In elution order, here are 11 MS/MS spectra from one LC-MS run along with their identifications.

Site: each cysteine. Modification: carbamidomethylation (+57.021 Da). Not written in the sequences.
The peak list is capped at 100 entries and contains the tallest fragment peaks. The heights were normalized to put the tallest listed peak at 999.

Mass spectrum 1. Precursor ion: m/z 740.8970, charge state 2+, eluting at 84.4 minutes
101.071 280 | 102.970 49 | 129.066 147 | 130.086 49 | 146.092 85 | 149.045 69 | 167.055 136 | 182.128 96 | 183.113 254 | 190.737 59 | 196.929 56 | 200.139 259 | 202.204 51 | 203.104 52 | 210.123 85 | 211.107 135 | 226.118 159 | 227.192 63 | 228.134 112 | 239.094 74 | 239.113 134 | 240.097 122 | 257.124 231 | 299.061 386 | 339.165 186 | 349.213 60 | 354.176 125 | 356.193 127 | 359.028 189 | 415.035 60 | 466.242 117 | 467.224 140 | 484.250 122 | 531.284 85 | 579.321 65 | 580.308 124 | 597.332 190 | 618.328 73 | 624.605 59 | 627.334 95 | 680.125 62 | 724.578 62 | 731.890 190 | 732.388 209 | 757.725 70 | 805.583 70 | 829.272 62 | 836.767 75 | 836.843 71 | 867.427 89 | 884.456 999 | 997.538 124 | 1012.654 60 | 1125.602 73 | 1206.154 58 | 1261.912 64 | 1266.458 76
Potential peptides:
#1 QVQQIPQQQQQK (confidence 90%)
What each peak is: {"531.28": "y4", "884.46": "y7", "997.54": "y8", "1125.60": "y9", "627.33": "y10²⁺", "228.13": "b2", "356.19": "b3", "484.25": "b4", "597.33": "b5", "130.09": "y1-NH3", "867.43": "y7-NH3", "210.12": "b2-H2O", "211.11": "b2-NH3", "339.17": "b3-NH3", "466.24": "b4-H2O", "467.22": "b4-NH3", "579.32": "b5-H2O", "580.31": "b5-NH3", "101.07": "a1", "200.14": "a2", "731.89": "p-H2O²⁺", "732.39": "p-NH3²⁺", "226.12": "internal PQ", "257.12": "internal QQ", "354.18": "internal PQQ"}

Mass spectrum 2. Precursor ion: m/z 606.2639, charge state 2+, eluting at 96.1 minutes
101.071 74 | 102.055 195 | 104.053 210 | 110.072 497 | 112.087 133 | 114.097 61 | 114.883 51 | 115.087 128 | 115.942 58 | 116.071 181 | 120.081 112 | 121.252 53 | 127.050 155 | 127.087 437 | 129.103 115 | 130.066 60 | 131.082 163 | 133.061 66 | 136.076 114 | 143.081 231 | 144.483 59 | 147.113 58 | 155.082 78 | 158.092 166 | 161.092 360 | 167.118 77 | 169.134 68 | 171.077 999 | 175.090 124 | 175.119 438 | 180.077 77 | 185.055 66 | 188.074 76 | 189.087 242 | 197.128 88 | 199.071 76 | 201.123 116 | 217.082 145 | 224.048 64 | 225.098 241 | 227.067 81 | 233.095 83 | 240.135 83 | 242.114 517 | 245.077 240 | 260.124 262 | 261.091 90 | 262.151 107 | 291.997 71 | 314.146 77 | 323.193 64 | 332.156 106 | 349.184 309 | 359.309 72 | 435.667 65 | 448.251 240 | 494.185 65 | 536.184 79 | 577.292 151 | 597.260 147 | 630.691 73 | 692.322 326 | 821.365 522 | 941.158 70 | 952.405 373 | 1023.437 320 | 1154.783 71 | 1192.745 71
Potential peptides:
#1 TSAMEDEVSSR (confidence 99%)
What each peak is: {"175.12": "y1", "262.15": "y2", "349.18": "y3", "448.25": "y4", "577.29": "y5", "692.32": "y6", "821.37": "y7", "952.41": "y8", "1023.44": "y9", "189.09": "b2", "260.12": "b3", "158.09": "y1-NH3", "332.16": "y3-NH3", "171.08": "b2-H2O", "242.11": "b3-H2O", "161.09": "a2", "597.26": "p-H2O²⁺", "217.08": "internal ED-CO", "227.07": "internal ED-H2O", "233.10": "internal ME-CO", "245.08": "internal ED", "261.09": "internal ME", "102.06": "immonium E", "104.05": "immonium M", "112.09": "immonium R-NH3"}

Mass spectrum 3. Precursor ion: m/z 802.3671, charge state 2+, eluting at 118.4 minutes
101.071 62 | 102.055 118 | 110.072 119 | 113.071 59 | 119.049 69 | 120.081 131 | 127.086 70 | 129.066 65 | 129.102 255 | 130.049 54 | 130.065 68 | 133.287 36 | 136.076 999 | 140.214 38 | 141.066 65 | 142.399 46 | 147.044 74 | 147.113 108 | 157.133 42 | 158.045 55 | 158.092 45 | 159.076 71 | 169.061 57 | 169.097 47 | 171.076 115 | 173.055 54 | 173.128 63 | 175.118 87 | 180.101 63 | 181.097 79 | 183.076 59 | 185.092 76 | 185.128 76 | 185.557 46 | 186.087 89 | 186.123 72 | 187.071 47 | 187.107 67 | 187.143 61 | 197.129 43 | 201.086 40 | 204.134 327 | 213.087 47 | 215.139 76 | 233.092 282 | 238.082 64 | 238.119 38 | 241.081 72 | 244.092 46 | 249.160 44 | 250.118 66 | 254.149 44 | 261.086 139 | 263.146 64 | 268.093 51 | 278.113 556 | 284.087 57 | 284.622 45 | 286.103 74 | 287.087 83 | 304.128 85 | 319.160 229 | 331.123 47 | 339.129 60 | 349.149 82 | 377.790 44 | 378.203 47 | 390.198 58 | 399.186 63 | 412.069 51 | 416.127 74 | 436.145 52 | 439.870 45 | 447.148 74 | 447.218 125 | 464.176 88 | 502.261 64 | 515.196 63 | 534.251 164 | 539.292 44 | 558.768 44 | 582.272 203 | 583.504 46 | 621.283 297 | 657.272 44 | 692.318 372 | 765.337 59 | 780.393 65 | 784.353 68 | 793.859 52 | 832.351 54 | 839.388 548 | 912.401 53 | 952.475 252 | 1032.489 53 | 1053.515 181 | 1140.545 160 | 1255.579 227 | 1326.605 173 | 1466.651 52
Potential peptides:
#1 YNADSTLFASSGADGK (confidence 99%)
What each peak is: {"147.11": "y1", "204.13": "y2", "319.16": "y3", "390.20": "y4", "447.22": "y5", "534.25": "y6", "621.28": "y7", "692.32": "y8", "839.39": "y9", "952.48": "y10", "1053.52": "y11", "1140.55": "y12", "1255.58": "y13", "1326.61": "y14", "278.11": "b2", "349.15": "b3", "464.18": "b4", "765.34": "b7", "912.40": "b8", "129.10": "y1-H2O", "186.12": "y2-H2O", "187.11": "y2-NH3", "261.09": "b2-NH3", "447.15": "b4-NH3", "250.12": "a2", "101.07": "internal GA-CO", "129.07": "internal GA", "141.07": "internal AS-H2O", "158.09": "internal NA-CO", "159.08": "internal AS", "173.06": "internal DG", "186.09": "internal NA", "187.07": "internal AD", "187.14": "internal TL-CO", "197.13": "internal TL-H2O", "215.14": "internal TL", "244.09": "internal GAD", "331.12": "internal SGAD", "120.08": "immonium F", "136.08": "immonium Y"}

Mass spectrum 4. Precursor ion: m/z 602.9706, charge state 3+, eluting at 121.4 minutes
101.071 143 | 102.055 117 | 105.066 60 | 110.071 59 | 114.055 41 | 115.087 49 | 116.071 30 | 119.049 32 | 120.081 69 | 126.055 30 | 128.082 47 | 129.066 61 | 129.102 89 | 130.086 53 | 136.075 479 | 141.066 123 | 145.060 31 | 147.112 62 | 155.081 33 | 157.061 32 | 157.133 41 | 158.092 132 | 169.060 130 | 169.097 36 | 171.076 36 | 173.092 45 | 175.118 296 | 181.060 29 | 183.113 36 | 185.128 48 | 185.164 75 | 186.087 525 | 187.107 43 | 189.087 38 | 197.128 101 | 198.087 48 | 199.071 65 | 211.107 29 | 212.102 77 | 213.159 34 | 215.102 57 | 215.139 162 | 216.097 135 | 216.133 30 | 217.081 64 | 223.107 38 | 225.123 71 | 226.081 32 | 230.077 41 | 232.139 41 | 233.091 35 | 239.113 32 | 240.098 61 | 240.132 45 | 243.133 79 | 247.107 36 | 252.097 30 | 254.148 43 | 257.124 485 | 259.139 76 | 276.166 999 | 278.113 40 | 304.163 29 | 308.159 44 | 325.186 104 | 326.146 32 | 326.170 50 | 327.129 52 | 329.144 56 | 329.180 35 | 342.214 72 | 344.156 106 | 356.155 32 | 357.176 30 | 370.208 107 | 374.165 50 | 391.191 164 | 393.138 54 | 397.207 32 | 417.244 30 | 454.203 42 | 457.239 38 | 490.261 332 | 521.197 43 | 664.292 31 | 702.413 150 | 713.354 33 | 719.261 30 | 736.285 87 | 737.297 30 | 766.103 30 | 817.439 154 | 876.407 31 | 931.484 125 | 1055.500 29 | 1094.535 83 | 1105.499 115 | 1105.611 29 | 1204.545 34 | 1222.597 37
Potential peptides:
#1 ANAISQQYNDVIVDTR (confidence 99%)
What each peak is: {"175.12": "y1", "276.17": "y2", "391.19": "y3", "490.26": "y4", "702.41": "y6", "817.44": "y7", "931.48": "y8", "1094.54": "y9", "1222.60": "y10", "186.09": "b2", "257.12": "b3", "370.21": "b4", "457.24": "b5", "713.35": "b7", "876.41": "b8", "1105.50": "b10", "1204.55": "b11", "259.14": "y2-NH3", "374.17": "y3-NH3", "169.06": "b2-NH3", "239.11": "b3-H2O", "240.10": "b3-NH3", "158.09": "a2", "342.21": "a4", "157.13": "internal AI-CO", "185.13": "internal AI", "185.16": "internal VI-CO", "187.11": "internal DV-CO", "189.09": "internal DT-CO", "198.09": "internal SQ-H2O", "199.07": "internal DT-H2O", "213.16": "internal VI", "215.10": "internal DV", "216.10": "internal SQ", "217.08": "internal DT", "230.08": "internal ND", "278.11": "internal YN", "326.15": "internal SQQ-H2O", "329.14": "internal NDV", "329.18": "internal ISQ", "344.16": "internal SQQ", "393.14": "internal YND", "521.20": "internal QYND", "101.07": "immonium Q", "136.08": "immonium Y"}

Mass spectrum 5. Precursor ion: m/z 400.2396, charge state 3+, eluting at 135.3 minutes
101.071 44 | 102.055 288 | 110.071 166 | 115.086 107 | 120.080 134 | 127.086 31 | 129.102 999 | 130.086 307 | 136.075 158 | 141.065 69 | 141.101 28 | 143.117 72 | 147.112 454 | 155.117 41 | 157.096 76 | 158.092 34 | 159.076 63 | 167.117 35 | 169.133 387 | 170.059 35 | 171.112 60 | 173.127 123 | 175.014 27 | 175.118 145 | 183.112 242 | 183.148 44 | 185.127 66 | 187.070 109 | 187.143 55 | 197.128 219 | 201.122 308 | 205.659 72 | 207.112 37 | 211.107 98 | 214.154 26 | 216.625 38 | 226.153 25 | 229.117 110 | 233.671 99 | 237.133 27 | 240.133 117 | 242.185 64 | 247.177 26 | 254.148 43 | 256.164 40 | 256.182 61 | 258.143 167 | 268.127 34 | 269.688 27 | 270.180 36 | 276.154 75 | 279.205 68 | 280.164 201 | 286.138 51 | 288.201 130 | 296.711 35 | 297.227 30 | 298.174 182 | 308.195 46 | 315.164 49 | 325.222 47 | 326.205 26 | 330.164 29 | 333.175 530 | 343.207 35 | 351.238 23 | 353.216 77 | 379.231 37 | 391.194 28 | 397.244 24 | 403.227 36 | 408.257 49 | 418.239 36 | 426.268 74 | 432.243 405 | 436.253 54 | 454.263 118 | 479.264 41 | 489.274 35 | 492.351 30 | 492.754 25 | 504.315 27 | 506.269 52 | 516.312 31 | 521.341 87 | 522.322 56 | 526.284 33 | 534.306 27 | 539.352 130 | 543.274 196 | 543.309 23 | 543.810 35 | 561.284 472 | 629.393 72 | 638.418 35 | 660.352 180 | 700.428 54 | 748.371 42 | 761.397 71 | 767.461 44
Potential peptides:
#1 LKPVTVEVGEK (confidence 99%)
What each peak is: {"147.11": "y1", "276.15": "y2", "333.18": "y3", "432.24": "y4", "216.63": "y4²⁺", "561.28": "y5", "660.35": "y6", "761.40": "y7", "479.26": "y9²⁺", "543.31": "y10²⁺", "242.19": "b2", "539.35": "b5", "270.18": "b5²⁺", "638.42": "b6", "767.46": "b7", "129.10": "y1-H2O", "130.09": "y1-NH3", "258.14": "y2-H2O", "315.16": "y3-H2O", "543.27": "y5-H2O", "534.31": "y10-H2O²⁺", "521.34": "b5-H2O", "522.32": "b5-NH3", "268.13": "internal EVG-H2O", "280.16": "internal PVT-H2O", "286.14": "internal EVG", "298.17": "internal PVT", "325.22": "internal KPV", "330.16": "internal TVE", "397.24": "internal PVTV", "426.27": "internal KPVT", "526.28": "internal PVTVE", "102.06": "immonium E"}

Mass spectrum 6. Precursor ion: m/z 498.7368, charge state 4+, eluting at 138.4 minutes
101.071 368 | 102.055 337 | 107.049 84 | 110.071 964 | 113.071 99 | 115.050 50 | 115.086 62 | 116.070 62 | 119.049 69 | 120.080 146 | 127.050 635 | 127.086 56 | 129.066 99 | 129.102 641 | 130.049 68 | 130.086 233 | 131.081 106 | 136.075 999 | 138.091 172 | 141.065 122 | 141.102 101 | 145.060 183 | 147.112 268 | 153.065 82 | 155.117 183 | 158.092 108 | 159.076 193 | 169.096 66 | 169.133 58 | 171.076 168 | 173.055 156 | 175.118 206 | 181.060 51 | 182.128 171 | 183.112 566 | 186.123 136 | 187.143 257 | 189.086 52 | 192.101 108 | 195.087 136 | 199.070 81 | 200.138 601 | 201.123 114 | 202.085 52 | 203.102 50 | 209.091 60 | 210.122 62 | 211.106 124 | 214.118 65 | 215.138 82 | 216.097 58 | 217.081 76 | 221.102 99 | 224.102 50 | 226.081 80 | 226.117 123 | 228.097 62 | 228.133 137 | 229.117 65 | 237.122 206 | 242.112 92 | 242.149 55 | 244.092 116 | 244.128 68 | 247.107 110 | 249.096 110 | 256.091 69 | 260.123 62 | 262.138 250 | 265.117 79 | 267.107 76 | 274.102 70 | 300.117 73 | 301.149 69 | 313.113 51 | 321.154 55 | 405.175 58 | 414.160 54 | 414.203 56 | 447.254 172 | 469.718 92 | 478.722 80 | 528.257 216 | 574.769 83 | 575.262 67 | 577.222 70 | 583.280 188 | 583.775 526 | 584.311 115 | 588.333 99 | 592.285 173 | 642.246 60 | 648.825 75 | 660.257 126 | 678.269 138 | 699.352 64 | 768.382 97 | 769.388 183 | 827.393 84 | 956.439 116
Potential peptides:
#1 GDTGTYTIQVENEHGKDK (confidence 99%)
What each peak is: {"147.11": "y1", "262.14": "y2", "447.25": "y4", "584.31": "y5", "827.39": "y7", "414.20": "y7²⁺", "956.44": "y8", "478.72": "y8²⁺", "528.26": "y9²⁺", "592.29": "y10²⁺", "648.83": "y11²⁺", "699.35": "y12²⁺", "173.06": "b2", "274.10": "b3", "129.10": "y1-H2O", "130.09": "y1-NH3", "244.13": "y2-H2O", "469.72": "y8-H2O²⁺", "583.28": "y10-H2O²⁺", "583.78": "y10-NH3²⁺", "256.09": "b3-H2O", "313.11": "b4-H2O", "414.16": "b5-H2O", "577.22": "b6-H2O", "678.27": "b7-H2O", "145.06": "a2", "242.11": "internal TGT-H2O", "260.12": "internal TGT", "301.15": "internal GKD", "101.07": "immonium Q", "102.06": "immonium E", "110.07": "immonium H", "136.08": "immonium Y"}

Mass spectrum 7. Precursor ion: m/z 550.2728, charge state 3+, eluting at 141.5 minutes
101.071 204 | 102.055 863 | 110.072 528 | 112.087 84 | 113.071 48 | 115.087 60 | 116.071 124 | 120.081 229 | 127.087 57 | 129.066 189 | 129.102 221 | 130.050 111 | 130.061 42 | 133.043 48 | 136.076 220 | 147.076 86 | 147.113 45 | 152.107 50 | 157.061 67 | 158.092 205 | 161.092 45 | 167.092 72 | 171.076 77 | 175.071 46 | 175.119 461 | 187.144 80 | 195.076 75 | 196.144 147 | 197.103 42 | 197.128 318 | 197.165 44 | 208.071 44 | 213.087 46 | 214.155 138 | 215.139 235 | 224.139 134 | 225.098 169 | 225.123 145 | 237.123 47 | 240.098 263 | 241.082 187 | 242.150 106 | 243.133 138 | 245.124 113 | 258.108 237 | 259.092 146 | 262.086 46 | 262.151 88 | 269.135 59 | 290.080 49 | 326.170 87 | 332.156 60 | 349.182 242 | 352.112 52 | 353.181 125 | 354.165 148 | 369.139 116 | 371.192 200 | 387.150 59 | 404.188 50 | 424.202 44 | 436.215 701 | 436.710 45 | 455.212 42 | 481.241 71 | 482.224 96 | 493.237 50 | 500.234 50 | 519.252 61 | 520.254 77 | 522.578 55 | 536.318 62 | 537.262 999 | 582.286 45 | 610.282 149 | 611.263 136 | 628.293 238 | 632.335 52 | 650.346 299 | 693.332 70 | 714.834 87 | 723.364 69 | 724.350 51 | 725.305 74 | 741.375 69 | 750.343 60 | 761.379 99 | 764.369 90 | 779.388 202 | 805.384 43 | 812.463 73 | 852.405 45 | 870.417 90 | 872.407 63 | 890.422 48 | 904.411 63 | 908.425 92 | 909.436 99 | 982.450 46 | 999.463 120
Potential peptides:
#1 QLEQELEELTSSSR (confidence 99%)
What each peak is: {"175.12": "y1", "262.15": "y2", "349.18": "y3", "436.22": "y4", "537.26": "y5", "269.14": "y5²⁺", "650.35": "y6", "779.39": "y7", "908.43": "y8", "242.15": "b2", "371.19": "b3", "628.29": "b5", "741.38": "b6", "870.42": "b7", "999.46": "b8", "158.09": "y1-NH3", "245.12": "y2-NH3", "332.16": "y3-NH3", "519.25": "y5-H2O", "632.34": "y6-H2O", "761.38": "y7-H2O", "890.42": "y8-H2O", "224.14": "b2-H2O", "225.12": "b2-NH3", "353.18": "b3-H2O", "354.17": "b3-NH3", "481.24": "b4-H2O", "482.22": "b4-NH3", "610.28": "b5-H2O", "611.26": "b5-NH3", "723.36": "b6-H2O", "724.35": "b6-NH3", "852.41": "b7-H2O", "101.07": "a1", "214.16": "a2", "147.08": "internal SS-CO", "157.06": "internal SS-H2O", "175.07": "internal SS", "187.14": "internal LT-CO", "197.13": "internal LT-H2O", "215.14": "internal LT", "240.10": "internal EQ-H2O", "241.08": "internal EE-H2O", "243.13": "internal LE", "258.11": "internal EQ", "259.09": "internal EE", "369.14": "internal EQE-H2O", "387.15": "internal EQE", "500.23": "internal LEQE", "102.06": "immonium E", "112.09": "immonium R-NH3", "909.44": "y8 iso1"}

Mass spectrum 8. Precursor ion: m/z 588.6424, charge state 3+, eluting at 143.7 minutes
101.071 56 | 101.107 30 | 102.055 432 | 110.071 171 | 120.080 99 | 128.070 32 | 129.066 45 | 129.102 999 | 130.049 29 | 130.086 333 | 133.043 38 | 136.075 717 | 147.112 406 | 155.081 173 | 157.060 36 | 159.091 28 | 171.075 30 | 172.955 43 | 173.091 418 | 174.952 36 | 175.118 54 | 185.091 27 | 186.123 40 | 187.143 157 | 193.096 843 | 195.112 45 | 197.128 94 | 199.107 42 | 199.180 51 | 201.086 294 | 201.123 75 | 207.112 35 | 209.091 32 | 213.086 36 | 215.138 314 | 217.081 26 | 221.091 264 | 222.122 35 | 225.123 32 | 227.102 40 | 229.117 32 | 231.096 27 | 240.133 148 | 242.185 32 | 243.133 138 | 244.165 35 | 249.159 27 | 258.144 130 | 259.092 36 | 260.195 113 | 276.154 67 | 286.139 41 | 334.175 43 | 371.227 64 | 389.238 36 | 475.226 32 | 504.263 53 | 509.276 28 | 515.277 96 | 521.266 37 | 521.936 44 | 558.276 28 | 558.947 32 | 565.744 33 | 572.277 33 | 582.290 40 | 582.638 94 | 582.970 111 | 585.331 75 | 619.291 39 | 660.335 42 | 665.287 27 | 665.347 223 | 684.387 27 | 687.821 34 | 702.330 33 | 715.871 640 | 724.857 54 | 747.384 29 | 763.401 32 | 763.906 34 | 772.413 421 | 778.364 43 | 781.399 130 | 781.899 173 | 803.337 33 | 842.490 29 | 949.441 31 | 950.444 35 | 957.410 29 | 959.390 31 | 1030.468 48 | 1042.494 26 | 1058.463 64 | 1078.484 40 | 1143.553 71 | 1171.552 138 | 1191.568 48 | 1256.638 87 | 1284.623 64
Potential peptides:
#1 GYLTCNGRPESGVLIK (confidence 99%)
What each peak is: {"147.11": "y1", "260.20": "y2", "187.14": "y3²⁺", "842.49": "y8", "585.33": "y11²⁺", "665.35": "y12²⁺", "715.87": "y13²⁺", "772.41": "y14²⁺", "515.28": "y14³⁺", "221.09": "b2", "334.18": "b3", "129.10": "y1-H2O", "130.09": "y1-NH3", "242.19": "y2-H2O", "763.40": "y14-H2O²⁺", "763.91": "y14-NH3²⁺", "193.10": "a2", "582.64": "p-H2O³⁺", "197.13": "internal LT-H2O", "199.11": "internal PE-CO", "209.09": "internal PE-H2O", "215.14": "internal LT", "217.08": "internal ES", "227.10": "internal PE", "101.11": "immonium K", "102.06": "immonium E", "133.04": "immonium C(cam)", "136.08": "immonium Y", "582.97": "p-H2O³⁺ iso1"}
Apparently also in the isolation window: AELEKLESDKDDLEK, charge 3, m/z 587.96; its peaks: b2 201.09, y2 276.15, y3 389.24, y4 504.26, y5 619.29, b6 684.39, y6 747.38, y8 949.44, y9 1078.48, y10 1191.57

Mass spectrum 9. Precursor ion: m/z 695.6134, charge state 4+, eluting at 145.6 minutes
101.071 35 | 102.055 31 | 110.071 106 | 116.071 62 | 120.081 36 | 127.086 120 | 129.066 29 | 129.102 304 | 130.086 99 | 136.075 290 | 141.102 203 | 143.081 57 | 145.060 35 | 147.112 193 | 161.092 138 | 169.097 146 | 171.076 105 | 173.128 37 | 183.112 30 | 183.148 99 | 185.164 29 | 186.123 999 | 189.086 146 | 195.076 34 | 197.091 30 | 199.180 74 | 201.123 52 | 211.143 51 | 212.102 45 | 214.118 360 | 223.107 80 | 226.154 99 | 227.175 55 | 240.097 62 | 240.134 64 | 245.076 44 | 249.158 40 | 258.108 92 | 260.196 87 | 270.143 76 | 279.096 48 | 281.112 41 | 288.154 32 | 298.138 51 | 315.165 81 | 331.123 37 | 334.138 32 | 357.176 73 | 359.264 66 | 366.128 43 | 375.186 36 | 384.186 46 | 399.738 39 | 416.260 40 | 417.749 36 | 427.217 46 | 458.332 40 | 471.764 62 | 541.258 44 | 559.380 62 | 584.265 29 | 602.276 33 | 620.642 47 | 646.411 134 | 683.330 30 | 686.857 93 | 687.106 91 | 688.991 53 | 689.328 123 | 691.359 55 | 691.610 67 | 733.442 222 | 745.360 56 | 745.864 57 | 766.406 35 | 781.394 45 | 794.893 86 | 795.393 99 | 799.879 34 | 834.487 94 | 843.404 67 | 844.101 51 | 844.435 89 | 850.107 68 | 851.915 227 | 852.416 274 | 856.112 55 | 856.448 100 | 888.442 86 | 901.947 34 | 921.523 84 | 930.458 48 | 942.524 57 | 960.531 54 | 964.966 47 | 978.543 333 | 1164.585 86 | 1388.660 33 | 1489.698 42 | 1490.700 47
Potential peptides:
#1 NVTSYDEKPKPITDNVGSTSSTVVIK (confidence 99%)
What each peak is: {"147.11": "y1", "260.20": "y2", "359.26": "y3", "458.33": "y4", "559.38": "y5", "646.41": "y6", "733.44": "y7", "834.49": "y8", "417.75": "y8²⁺", "921.52": "y9", "978.54": "y10", "856.11": "y24³⁺", "214.12": "b2", "315.17": "b3", "686.86": "b12²⁺", "794.89": "b14²⁺", "851.92": "b15²⁺", "129.10": "y1-H2O", "130.09": "y1-NH3", "960.53": "y10-H2O", "197.09": "b2-NH3", "298.14": "b3-NH3", "384.19": "b4-H2O", "843.40": "b15-NH3²⁺", "964.97": "b18-NH3²⁺", "186.12": "a2", "691.36": "p-NH3⁴⁺", "145.06": "internal GS", "161.09": "internal TS-CO", "171.08": "internal TS-H2O", "173.13": "internal VT-CO", "183.11": "internal VT-H2O", "183.15": "internal PI-CO", "189.09": "internal TS", "201.12": "internal VT", "211.14": "internal PI", "226.15": "internal KP", "245.08": "internal DE", "270.14": "internal VTS-H2O", "279.10": "internal YD", "288.15": "internal VTS", "331.12": "internal TDN", "366.13": "internal SYD", "375.19": "internal SSTV", "427.22": "internal PITD", "541.26": "internal PITDN", "102.06": "immonium E", "136.08": "immonium Y", "691.61": "p-NH3⁴⁺ iso1", "795.39": "b14²⁺ iso1", "852.42": "b15²⁺ iso1", "856.45": "y24³⁺ iso1"}

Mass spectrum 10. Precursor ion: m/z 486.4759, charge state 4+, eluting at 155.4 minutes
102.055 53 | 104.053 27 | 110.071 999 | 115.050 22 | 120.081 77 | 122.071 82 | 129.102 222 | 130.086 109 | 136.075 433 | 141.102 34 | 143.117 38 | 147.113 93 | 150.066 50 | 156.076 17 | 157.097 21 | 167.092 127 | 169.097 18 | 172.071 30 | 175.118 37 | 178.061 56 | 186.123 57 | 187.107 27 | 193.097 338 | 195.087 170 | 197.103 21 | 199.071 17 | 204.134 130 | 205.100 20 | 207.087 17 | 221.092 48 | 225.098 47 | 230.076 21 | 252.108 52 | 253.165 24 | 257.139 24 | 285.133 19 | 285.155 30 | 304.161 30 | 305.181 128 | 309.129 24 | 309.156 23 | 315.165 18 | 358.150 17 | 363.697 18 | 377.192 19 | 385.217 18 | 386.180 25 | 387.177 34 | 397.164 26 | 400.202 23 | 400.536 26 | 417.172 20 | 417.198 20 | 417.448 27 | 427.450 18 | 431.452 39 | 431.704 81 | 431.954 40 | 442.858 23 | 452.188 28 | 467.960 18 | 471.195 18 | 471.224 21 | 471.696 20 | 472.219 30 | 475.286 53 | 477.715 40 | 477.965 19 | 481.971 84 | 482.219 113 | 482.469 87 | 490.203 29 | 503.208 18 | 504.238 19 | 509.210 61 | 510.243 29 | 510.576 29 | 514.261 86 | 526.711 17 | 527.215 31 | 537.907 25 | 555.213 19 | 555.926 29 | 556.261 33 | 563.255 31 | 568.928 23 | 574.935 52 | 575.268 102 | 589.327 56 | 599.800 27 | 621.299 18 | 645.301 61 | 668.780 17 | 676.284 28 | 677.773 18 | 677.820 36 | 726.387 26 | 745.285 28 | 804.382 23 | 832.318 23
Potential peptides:
#1 GYGHGGSESHTFHNGLTGK (confidence 99%)
What each peak is: {"147.11": "y1", "204.13": "y2", "305.18": "y3", "475.29": "y5", "589.33": "y6", "726.39": "y7", "363.70": "y7²⁺", "599.80": "y11²⁺", "400.20": "y11³⁺", "510.24": "y15³⁺", "555.93": "y16³⁺", "417.20": "y16⁴⁺", "574.94": "y17³⁺", "431.45": "y17⁴⁺", "472.22": "y18⁴⁺", "221.09": "b2", "745.29": "b8", "832.32": "b9", "677.77": "b13²⁺", "452.19": "b13³⁺", "490.20": "b14³⁺", "509.21": "b15³⁺", "129.10": "y1-H2O", "130.09": "y1-NH3", "186.12": "y2-H2O", "187.11": "y2-NH3", "397.16": "b4-H2O", "526.71": "b11-H2O²⁺", "668.78": "b13-H2O²⁺", "193.10": "a2", "481.97": "p-H2O⁴⁺", "482.22": "p-NH3⁴⁺", "115.05": "internal GG", "167.09": "internal GH-CO", "172.07": "internal NG", "195.09": "internal GH", "197.10": "internal SH-CO", "207.09": "internal SH-H2O", "225.10": "internal SH", "252.11": "internal HN", "257.14": "internal FH-CO", "285.13": "internal FH", "285.16": "internal NGL", "309.13": "internal HNG", "358.15": "internal YGH", "386.18": "internal HTF", "102.06": "immonium E", "110.07": "immonium H", "120.08": "immonium F", "136.08": "immonium Y", "400.54": "y11³⁺ iso1", "417.45": "y16⁴⁺ iso1", "482.47": "p-NH3⁴⁺ iso1", "510.58": "y15³⁺ iso1", "556.26": "y16³⁺ iso1", "575.27": "y17³⁺ iso1"}

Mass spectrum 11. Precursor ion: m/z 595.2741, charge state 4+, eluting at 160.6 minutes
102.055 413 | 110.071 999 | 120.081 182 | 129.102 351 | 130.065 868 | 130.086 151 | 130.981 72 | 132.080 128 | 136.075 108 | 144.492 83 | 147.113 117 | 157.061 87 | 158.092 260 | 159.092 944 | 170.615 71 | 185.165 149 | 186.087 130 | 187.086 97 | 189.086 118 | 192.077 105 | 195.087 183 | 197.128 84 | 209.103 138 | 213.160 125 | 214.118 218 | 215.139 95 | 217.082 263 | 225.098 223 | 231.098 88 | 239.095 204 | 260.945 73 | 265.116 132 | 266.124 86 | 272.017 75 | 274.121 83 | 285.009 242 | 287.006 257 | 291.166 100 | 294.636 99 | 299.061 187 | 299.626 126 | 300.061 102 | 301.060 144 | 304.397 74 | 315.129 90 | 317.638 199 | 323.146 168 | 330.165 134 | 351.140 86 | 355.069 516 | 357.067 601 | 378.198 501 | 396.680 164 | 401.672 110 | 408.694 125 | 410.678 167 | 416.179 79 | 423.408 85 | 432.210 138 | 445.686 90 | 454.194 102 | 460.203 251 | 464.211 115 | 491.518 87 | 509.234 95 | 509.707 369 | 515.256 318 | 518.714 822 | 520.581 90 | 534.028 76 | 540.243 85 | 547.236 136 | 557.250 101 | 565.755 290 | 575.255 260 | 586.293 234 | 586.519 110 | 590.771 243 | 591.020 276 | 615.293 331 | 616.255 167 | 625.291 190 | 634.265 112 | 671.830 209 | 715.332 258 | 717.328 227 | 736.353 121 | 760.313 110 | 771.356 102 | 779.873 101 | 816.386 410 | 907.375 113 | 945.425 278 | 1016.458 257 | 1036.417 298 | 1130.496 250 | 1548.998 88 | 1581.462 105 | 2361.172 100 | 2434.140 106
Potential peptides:
#1 AGHGHSSWSEIVNAETEAHSGSK (confidence 99%)
What each peak is: {"147.11": "y1", "291.17": "y3", "378.20": "y4", "515.26": "y5", "586.29": "y6", "715.33": "y7", "816.39": "y8", "408.69": "y8²⁺", "945.43": "y9", "1016.46": "y10", "1130.50": "y11", "565.76": "y11²⁺", "615.29": "y12²⁺", "671.83": "y13²⁺", "736.35": "y14²⁺", "779.87": "y15²⁺", "266.12": "b3", "323.15": "b4", "460.20": "b5", "547.24": "b6", "274.12": "b6²⁺", "634.27": "b7", "317.64": "b7²⁺", "410.68": "b8²⁺", "907.38": "b9", "454.19": "b9²⁺", "1036.42": "b10", "518.71": "b10²⁺", "575.26": "b11²⁺", "717.33": "b14²⁺", "129.10": "y1-H2O", "130.09": "y1-NH3", "464.21": "y9-H2O²⁺", "557.25": "y11-NH3²⁺", "771.36": "y15-NH3²⁺", "265.12": "b6-H2O²⁺", "616.26": "b7-H2O", "401.67": "b8-H2O²⁺", "509.71": "b10-H2O²⁺", "432.21": "a5", "590.77": "p-H2O⁴⁺", "591.02": "p-NH3⁴⁺", "158.09": "internal NA-CO", "185.17": "internal IV-CO", "186.09": "internal NA", "189.09": "internal SE-CO", "195.09": "internal GH", "209.10": "internal AH", "213.16": "internal IV", "214.12": "internal VN", "217.08": "internal SE", "225.10": "internal HS", "231.10": "internal ET", "315.13": "internal NAE", "330.17": "internal SEI", "416.18": "internal NAET", "102.06": "immonium E", "110.07": "immonium H", "159.09": "immonium W"}

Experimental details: The sample material stems from Brugia malayi. The sample: material: whole worms; time: adult male; treatment: PNGase F deglycosylation in 18O water; extract: total tryptic peptides (no enrichment). The proteins underwent trypsin digestion. Note that the instrument was Q Exactive.